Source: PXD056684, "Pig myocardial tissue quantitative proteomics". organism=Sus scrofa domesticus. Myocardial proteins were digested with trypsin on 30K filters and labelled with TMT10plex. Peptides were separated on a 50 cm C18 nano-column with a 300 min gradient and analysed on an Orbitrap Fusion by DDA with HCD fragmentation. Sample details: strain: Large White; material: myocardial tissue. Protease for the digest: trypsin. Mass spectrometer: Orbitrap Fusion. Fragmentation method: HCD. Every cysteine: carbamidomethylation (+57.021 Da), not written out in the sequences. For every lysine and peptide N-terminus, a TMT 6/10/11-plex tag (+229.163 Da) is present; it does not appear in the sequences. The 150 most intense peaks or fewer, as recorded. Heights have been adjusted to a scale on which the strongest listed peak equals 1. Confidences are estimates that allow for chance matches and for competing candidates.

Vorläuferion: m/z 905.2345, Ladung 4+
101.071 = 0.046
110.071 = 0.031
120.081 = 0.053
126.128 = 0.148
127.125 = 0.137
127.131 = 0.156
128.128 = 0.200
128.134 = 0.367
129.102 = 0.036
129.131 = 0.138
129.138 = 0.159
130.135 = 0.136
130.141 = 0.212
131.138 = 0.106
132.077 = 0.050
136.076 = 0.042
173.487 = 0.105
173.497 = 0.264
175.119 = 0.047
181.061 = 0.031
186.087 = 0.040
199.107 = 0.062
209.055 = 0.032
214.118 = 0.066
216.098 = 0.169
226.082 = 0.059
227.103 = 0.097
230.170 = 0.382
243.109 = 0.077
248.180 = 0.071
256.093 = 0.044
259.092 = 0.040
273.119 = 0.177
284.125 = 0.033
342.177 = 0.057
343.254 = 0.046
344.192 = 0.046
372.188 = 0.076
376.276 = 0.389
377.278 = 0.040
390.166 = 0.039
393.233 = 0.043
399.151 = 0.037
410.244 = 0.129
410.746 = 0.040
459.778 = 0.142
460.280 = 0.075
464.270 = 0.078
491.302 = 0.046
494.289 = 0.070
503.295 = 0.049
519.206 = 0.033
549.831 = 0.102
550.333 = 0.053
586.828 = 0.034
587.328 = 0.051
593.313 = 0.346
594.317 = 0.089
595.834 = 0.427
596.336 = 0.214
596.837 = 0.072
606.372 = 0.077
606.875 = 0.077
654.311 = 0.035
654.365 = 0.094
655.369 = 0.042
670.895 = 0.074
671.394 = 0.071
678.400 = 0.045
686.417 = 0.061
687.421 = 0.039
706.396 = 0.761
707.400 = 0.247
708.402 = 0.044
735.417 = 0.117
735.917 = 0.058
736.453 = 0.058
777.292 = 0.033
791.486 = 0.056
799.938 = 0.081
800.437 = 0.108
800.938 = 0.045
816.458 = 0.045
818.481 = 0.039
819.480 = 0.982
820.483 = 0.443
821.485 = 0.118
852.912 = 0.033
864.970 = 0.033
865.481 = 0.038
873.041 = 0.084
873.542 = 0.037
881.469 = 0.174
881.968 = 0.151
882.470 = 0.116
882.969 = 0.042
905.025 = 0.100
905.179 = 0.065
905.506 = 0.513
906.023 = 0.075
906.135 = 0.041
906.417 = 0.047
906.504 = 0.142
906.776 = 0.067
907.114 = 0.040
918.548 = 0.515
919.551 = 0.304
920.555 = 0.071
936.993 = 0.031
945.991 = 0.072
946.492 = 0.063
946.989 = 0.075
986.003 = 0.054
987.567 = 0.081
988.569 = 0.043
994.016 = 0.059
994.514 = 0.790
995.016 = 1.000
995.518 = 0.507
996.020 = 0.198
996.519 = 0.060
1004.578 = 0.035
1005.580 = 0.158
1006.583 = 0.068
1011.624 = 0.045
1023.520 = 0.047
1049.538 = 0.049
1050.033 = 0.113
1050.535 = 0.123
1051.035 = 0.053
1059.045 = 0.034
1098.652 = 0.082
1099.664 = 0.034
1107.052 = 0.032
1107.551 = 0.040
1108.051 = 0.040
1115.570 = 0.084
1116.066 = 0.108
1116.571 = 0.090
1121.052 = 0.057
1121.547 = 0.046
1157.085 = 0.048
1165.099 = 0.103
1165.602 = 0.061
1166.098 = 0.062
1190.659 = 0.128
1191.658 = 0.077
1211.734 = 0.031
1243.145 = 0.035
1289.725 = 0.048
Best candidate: YAELLVSQGVVNQPEYEEEISKYDK (99%)
Error: -0.9 ppm
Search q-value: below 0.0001
Observed mass: 3616.909 Da
Order not fixed by the main ion series: N12-Q13
Fragment ions:
Q immonium 101.071
reporter 126.128
reporter 127.125
reporter 127.131
reporter 128.128
reporter 128.134
reporter 129.131
reporter 129.138
reporter 130.135
reporter 130.141
reporter 131.138
Y immonium 136.076
QG internal 186.087
PE-CO internal 199.107
VN internal 214.118
SQ internal 216.098
PE internal 227.103
cleaved tag 230.170
NQ internal 243.109
EE internal 259.092
SQG internal 273.119
VNQ internal 342.177
VSQG internal 372.188
y1 376.276
y1 isotope 377.278
PEY internal 390.166
b1 393.233
b2 464.270
y2 491.302
PEYE internal 519.206
y5++ 549.831
y5++ isotope 550.333
b3 593.313
b3 isotope 594.317
y6++ 606.372
y6++ isotope 606.875
y3 654.365
y3 isotope 655.369
y7++ 670.895
y7++ isotope 671.394
a4 678.400
EISK internal 687.421
b4 706.396
b4 isotope 707.400
b4 2nd isotope 708.402
y8++ 735.417
y8++ isotope 735.917
PEYEEE internal 777.292
a5 791.486
y9++ 799.938
y9++ isotope 800.437
y9++ 2nd isotope 800.938
b5 819.480
b5 isotope 820.483
b5 2nd isotope 821.485
y10++ 881.469
y10++ isotope 881.968
y10++ 2nd isotope 882.470
y10++ 3rd isotope 882.969
b6 918.548
b6 isotope 919.551
b6 2nd isotope 920.555
y11-H2O++ 936.993
y11++ 945.991
y11++ isotope 946.492
y11++ 2nd isotope 946.989
y12-NH3++ 986.003
b7-H2O 987.567
b7-H2O isotope 988.569
y12++ 994.514
y12++ isotope 995.016
y12++ 2nd isotope 995.518
y12++ 3rd isotope 996.020
b7 1005.580
b7 isotope 1006.583
y4 1011.624
y13-H2O++ 1049.538
y13-NH3++ 1050.033
y13-NH3++ isotope 1050.535
y13-NH3++ 2nd isotope 1051.035
y5 1098.652
y5 isotope 1099.664
y14-NH3++ 1107.052
y14-NH3++ isotope 1107.551
y14-NH3++ 2nd isotope 1108.051
y14++ 1115.570
y14++ isotope 1116.066
y14++ 2nd isotope 1116.571
y15++ 1165.099
y15++ isotope 1165.602
y15++ 2nd isotope 1166.098
b9 1190.659
b9 isotope 1191.658
y6 1211.734
y17++ 1243.145
b10 1289.725